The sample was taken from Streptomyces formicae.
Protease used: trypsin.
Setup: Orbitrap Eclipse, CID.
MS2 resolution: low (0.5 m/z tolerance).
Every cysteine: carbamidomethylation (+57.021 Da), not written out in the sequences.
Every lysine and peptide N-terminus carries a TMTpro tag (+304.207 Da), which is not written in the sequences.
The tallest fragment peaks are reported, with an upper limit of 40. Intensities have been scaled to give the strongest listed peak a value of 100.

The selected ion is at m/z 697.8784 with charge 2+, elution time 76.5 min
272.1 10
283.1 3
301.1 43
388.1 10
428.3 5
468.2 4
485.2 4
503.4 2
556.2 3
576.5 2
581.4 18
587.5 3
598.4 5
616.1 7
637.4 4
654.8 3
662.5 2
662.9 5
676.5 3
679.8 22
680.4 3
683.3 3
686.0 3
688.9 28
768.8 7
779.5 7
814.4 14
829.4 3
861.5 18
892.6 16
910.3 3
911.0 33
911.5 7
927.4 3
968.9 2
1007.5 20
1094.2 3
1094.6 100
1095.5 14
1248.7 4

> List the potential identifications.
YLPTLDSPGQ
Chance of being right: 99%

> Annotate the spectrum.
1094.6: b7+, 301.1: y3+, 688.9: parent-H2O++, 1007.5: b6+, 581.4: b2+, 892.6: b5+, 1095.5: b7+ isotope, 814.4: y8+, 388.1: y4+, 779.5: b4+, 598.4: y6-H2O+, 1248.7: b9+, 468.2: b1+, 485.2: y5-H2O+, 927.4: y9+, 283.1: y3-H2O+

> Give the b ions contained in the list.
b1, b2, b4, b5, b6, b7 and b9.